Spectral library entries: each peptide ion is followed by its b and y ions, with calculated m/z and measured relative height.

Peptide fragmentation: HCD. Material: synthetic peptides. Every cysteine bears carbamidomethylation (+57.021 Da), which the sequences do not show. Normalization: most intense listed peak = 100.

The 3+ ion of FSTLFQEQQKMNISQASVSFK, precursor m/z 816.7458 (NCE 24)
peak 147.113 / 13 y1
peak 235.108 / 13 b2
peak 294.181 / 7 y2
peak 336.155 / 16 b3
peak 381.213 / 19 y3
peak 449.239 / 12 b4
peak 480.282 / 5 y4
peak 567.314 / 12 y5
peak 596.308 / 7 b5
peak 638.351 / 17 y6
peak 670.356 / 19 y12++
peak 724.366 / 14 b6
peak 734.385 / 10 y13++
peak 741.856 / 22 b12++
peak 766.409 / 21 y7
peak 798.398 / 53 b13++
peak 798.414 / 53 y14++
peak 853.441 / 100 y8
peak 862.935 / 37 y15++
peak 926.965 / 42 y16++
peak 966.525 / 24 y9
peak 981.468 / 7 b8
peak 1000.499 / 99 y17++
peak 1057.041 / 27 y18++
peak 1080.568 / 17 y10
peak 1107.565 / 37 y19++
peak 1109.526 / 9 b9
peak 1151.081 / 18 y20++
peak 1151.562 / 20 b20++
peak 1211.609 / 13 y11
peak 1368.662 / 5 b11

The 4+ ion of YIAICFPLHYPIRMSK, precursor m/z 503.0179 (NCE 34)
peak 147.113 / 43 y1
peak 277.155 / 27 b2
peak 348.192 / 22 b3
peak 366.215 / 10 y6++
peak 461.276 / 9 b4
peak 516.276 / 34 y8++
peak 521.286 / 9 y4
peak 621.345 / 98 y10++
peak 694.879 / 47 y11++
peak 731.423 / 89 y6
peak 774.894 / 100 y12++
peak 866.955 / 16 y14++
peak 894.487 / 42 y7
peak 1031.546 / 30 y8
peak 1241.682 / 29 y10

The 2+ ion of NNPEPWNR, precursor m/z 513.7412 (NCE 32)
peak 175.119 / 8 y1
peak 229.093 / 24 b2
peak 286.651 / 13 y4++
peak 289.162 / 4 y2
peak 326.146 / 2 b3
peak 399.698 / 25 y6++
peak 456.720 / 1 y7++
peak 475.241 / 4 y3
peak 572.294 / 100 y4
peak 701.337 / 12 y5
peak 798.389 / 91 y6

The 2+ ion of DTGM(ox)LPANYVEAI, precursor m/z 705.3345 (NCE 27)
peak 132.102 / 81 y1
peak 203.139 / 91 y2
peak 217.082 / 11 b2
peak 332.182 / 19 y3
peak 421.139 / 58 b4
peak 534.223 / 63 b5
peak 816.356 / 45 b8
peak 876.446 / 34 y8
peak 979.419 / 100 b9
peak 1078.487 / 27 b10
peak 1207.530 / 20 b11
peak 1278.567 / 11 b12

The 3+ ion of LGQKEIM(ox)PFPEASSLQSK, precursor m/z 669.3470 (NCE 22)
peak 147.113 / 1 y1
peak 171.113 / 1 b2
peak 234.145 / 1 y2
peak 299.171 / 1 b3
peak 362.203 / 1 y3
peak 408.718 / 15 b7++
peak 427.266 / 1 b4
peak 457.244 / 10 b8++
peak 473.746 / 25 y9++
peak 530.778 / 42 b9++
peak 556.309 / 1 b5
peak 562.320 / 1 y5
peak 579.305 / 1 b10++
peak 595.806 / 8 y11++
peak 643.826 / 2 b11++
peak 649.352 / 4 y6
peak 669.324 / 100 y12++
peak 679.345 / 1 b12++
peak 720.389 / 4 y7
peak 790.387 / 1 y14++
peak 816.428 / 23 b7
peak 849.431 / 2 y8
peak 854.435 / 1 y15++
peak 886.948 / 1 b16++
peak 918.464 / 3 y16++
peak 930.464 / 1 b17++
peak 946.484 / 85 y9
peak 1060.550 / 7 b9
peak 1093.552 / 1 y10
peak 1190.605 / 4 y11

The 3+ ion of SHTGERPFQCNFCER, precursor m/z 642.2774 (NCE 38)
peak 175.119 / 25 y1
peak 225.098 / 100 b2
peak 304.162 / 4 y2
peak 326.146 / 11 b3
peak 464.192 / 6 y3
peak 600.764 / 1 b10++
peak 611.261 / 8 y4
peak 629.261 / 5 y9++
peak 707.311 / 7 y10++
peak 725.304 / 9 y5
peak 771.832 / 2 y11++
peak 800.343 / 36 y12++
peak 811.335 / 1 b13++
peak 850.867 / 63 y13++
peak 885.334 / 12 y6
peak 1013.393 / 5 y7
peak 1160.461 / 4 y8
peak 1257.514 / 25 y9

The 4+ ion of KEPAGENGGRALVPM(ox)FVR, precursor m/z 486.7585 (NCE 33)
peak 175.119 / 33 y1
peak 258.145 / 10 b2
peak 274.187 / 9 y2
peak 306.653 / 2 b6++
peak 332.833 / 1 b10+++
peak 333.176 / 100 y5++
peak 355.198 / 2 b3
peak 356.512 / 1 b11+++
peak 363.674 / 1 b7++
peak 382.710 / 1 y6++
peak 421.256 / 37 y3
peak 426.235 / 5 b4
peak 427.230 / 2 b13+++
peak 459.581 / 1 b14+++
peak 483.256 / 13 b5
peak 498.746 / 3 b10++
peak 534.265 / 19 b11++
peak 562.963 / 3 y16+++
peak 568.291 / 19 y4
peak 581.332 / 2 y10++
peak 590.807 / 54 b12++
peak 609.842 / 8 y11++
peak 612.299 / 6 b6
peak 640.341 / 31 b13++
peak 665.344 / 36 y5
peak 666.864 / 8 y12++
peak 759.896 / 2 y14++
peak 764.412 / 2 y6
peak 795.414 / 3 y15++
peak 1180.607 / 1 b12

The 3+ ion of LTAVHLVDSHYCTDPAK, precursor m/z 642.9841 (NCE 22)
peak 147.113 / 9 y1
peak 215.139 / 10 b2
peak 218.150 / 2 y2
peak 286.176 / 5 b3
peak 315.203 / 85 y3
peak 385.245 / 6 b4
peak 427.689 / 2 y7++
peak 430.230 / 1 y4
peak 496.219 / 2 y8++
peak 522.303 / 7 b5
peak 531.277 / 1 y5
peak 537.291 / 12 b10++
peak 539.735 / 68 y9++
peak 597.248 / 3 y10++
peak 618.822 / 7 b11++
peak 635.388 / 6 b6
peak 646.782 / 11 y11++
peak 691.308 / 6 y6
peak 698.838 / 3 b12++
peak 703.324 / 16 y12++
peak 734.456 / 3 b7
peak 749.361 / 1 b13++
peak 771.854 / 38 y13++
peak 806.875 / 100 b14++
peak 821.388 / 8 y14++
peak 849.483 / 24 b8
peak 854.371 / 8 y7
peak 855.401 / 4 b15++
peak 856.907 / 25 y15++
peak 890.920 / 7 b16++
peak 907.431 / 5 y16++
peak 936.515 / 1 b9
peak 1073.574 / 1 b10
peak 1292.558 / 1 y11

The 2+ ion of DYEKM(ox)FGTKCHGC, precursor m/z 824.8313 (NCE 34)
peak 179.048 / 76 y1
peak 236.070 / 27 y2
peak 279.098 / 73 b2
peak 373.129 / 100 y3
peak 408.140 / 30 b3
peak 533.159 / 81 y4
peak 536.235 / 17 b4
peak 621.265 / 37 y10++
peak 661.254 / 38 y5
peak 685.786 / 24 y11++
peak 735.811 / 21 b12++
peak 762.302 / 22 y6
peak 819.324 / 76 y7
peak 966.392 / 87 y8
peak 1113.427 / 18 y9